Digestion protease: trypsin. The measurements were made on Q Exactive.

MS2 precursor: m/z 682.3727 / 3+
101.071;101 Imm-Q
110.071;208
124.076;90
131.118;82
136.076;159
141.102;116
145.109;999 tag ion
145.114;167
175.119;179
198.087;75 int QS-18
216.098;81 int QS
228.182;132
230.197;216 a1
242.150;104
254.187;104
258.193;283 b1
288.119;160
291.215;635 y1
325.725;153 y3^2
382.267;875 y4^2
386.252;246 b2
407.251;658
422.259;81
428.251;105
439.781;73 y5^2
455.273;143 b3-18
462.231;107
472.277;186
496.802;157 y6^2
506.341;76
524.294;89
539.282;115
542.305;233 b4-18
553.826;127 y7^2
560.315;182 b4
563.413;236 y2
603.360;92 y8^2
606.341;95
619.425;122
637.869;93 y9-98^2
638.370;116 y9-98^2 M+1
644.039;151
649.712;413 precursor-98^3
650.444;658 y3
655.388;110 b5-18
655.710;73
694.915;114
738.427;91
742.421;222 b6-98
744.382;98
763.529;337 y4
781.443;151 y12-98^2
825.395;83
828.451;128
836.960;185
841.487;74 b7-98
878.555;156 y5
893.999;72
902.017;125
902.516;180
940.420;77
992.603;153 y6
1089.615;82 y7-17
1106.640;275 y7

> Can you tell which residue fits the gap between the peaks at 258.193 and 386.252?
Delta = 128.059; match: glutamine (Q) (residue mass 128.059).

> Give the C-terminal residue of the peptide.
Lysine (K)

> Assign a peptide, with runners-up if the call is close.
[iTRAQ4plex]-IQSSLS[Phospho]VNNDISK[iTRAQ4plex]K[iTRAQ4plex] (0.95)

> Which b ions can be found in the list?
b1, b2 and b4.